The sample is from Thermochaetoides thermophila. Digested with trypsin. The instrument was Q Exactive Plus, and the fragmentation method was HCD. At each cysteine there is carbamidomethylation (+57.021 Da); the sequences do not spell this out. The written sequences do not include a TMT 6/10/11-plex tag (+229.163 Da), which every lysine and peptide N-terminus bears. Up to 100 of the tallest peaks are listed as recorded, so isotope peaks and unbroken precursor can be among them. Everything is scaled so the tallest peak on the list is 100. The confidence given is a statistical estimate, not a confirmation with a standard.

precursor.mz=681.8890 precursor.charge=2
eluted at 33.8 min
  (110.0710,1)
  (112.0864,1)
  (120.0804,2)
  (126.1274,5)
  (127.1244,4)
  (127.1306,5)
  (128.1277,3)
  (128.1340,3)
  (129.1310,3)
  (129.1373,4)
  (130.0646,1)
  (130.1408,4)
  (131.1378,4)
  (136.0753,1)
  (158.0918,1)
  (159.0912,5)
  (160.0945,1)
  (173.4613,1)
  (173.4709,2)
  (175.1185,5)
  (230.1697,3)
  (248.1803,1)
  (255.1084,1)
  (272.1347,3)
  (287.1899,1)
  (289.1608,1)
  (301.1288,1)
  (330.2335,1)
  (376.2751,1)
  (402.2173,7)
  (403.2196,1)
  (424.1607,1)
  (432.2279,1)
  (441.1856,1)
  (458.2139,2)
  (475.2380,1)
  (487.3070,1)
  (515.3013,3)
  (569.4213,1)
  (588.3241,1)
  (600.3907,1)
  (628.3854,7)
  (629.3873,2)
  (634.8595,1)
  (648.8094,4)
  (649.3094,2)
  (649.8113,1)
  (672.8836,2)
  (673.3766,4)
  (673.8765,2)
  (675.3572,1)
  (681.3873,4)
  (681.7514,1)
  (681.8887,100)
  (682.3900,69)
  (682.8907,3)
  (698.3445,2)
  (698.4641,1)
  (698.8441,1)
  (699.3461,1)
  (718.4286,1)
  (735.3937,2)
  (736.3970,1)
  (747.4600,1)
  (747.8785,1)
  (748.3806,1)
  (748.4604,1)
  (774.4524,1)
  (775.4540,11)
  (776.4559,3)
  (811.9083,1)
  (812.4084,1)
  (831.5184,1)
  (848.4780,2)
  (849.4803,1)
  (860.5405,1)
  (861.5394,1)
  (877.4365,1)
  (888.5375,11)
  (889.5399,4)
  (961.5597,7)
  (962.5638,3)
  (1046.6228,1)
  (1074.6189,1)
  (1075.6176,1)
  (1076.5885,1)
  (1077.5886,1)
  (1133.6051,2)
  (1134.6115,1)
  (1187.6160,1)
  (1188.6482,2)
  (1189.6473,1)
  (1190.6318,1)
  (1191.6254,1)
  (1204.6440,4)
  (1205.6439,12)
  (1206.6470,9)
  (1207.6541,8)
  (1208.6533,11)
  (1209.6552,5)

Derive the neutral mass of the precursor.
Neutral mass = 2 × (m/z − 1.00728) = 1361.763 Da.

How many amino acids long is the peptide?
Its length is 9 residues.

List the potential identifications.
GDLLFLWNR
Certainty: 99%

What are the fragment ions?
112.0864 imm R-17
120.0804 imm F
126.1274 tag reporter
127.1244 tag reporter
127.1306 tag reporter
128.1277 tag reporter
128.1340 tag reporter
129.1310 tag reporter
129.1373 tag reporter
130.1408 tag reporter
131.1378 tag reporter
158.0918 y1-17
159.0912 imm W
160.0945 imm W isotope
175.1185 y1
230.1697 whole tag
272.1347 y2-17
287.1899 b1
289.1608 y2
301.1288 int. WN
402.2173 b2
403.2196 b2 isotope
458.2139 y3-17
475.2380 y3
487.3070 a3
515.3013 b3
588.3241 y4
600.3907 a4
628.3854 b4
629.3873 b4 isotope
672.8836 p-18^2+
673.3766 p-17^2+
673.8765 p-17^2+ isotope
681.8887 p^2+
682.3900 p^2+ isotope
682.8907 p^2+ 2nd isotope
735.3937 y5
736.3970 y5 isotope
747.4600 a5
748.4604 a5 isotope
775.4540 b5
776.4559 b5 isotope
848.4780 y6
849.4803 y6 isotope
860.5405 a6
861.5394 a6 isotope
888.5375 b6
889.5399 b6 isotope
961.5597 y7
962.5638 y7 isotope
1046.6228 a7
1074.6189 b7
1075.6176 b7 isotope
1076.5885 y8
1077.5886 y8 isotope
1188.6482 b8
1189.6473 b8 isotope

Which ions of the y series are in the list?
y1, y2, y3, y4, y5, y6, y7 and y8.

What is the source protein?
Signal peptidase complex catalytic subunit SEC11 (CTHT_0035830, G0S718, Chaetomium thermophilum), residues 57 to 65.

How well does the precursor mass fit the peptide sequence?
Using the theoretical m/z of 681.8902, one obtains an error of -1.8 ppm.

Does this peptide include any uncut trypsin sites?
Zero.